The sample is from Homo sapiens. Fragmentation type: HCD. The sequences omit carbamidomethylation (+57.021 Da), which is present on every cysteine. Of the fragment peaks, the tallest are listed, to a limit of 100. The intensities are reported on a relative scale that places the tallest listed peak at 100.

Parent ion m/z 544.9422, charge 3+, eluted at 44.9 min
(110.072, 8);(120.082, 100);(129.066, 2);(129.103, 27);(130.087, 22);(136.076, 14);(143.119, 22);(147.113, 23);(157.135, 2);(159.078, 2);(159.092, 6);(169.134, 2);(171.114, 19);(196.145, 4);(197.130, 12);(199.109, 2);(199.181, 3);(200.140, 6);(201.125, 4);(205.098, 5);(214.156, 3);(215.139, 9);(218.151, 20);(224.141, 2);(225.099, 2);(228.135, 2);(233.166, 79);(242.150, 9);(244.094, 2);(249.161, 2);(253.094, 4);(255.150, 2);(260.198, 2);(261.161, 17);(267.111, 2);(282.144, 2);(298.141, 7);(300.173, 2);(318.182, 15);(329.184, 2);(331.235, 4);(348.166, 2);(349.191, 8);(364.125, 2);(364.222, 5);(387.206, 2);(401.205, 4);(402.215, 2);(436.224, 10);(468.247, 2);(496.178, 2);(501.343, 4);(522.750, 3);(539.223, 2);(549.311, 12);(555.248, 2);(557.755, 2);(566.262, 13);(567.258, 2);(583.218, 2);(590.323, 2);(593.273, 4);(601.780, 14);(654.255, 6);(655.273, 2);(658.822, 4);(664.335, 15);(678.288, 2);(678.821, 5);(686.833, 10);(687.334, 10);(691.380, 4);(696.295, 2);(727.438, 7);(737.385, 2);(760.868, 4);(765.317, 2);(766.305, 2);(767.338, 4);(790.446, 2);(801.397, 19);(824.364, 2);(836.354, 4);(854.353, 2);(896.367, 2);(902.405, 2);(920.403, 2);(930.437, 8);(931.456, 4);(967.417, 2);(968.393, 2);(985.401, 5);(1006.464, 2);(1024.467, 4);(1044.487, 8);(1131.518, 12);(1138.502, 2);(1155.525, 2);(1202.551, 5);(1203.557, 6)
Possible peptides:
* LFGLASNEHDLSMAK (99%)
PTMs: none
Chemical formula: C71H113N19O23S
Monoisotopic mass: 1631.7977 Da
Precursor error: +4.3 ppm
Matched intensity: 74%
Backbone bonds with an ion: 13 of 14
Taxon: Homo sapiens
Measured neutral mass: 1631.805 Da
Order not fixed by the main ion series: L1-F2
Peak assignments: 120.082 imm. F; 233.166 a2; 129.103 y1-H2O; 147.113 y1; 130.087 y1-NH3; 143.119 internal GL-CO; 218.151 y2; 801.397 y7; 171.114 internal GL; 261.161 b2; 664.335 y6; 318.182 b3; 601.780 y11++; 566.262 y10++; 549.311 y5; 1131.518 y10; 436.224 y4; 687.334 y13++ M+1; 686.833 y13++; 242.150 internal GLA; 349.191 y3; 930.437 y8; 110.072 imm. H; 1044.487 y9; 1203.557 y11 M+1; 200.140 y2-H2O; 1202.551 y11; 205.098 internal FG; 593.273 y11-NH3++; 253.094 internal HD; 401.205 y7++; 201.125 y2-NH3; 522.750 y9++; 159.078 internal AS; 267.111 internal EH; 496.178 internal NEHD; 225.099 internal HD-CO; 300.173 b3-H2O; 329.184 internal GLAS; 244.094 internal NE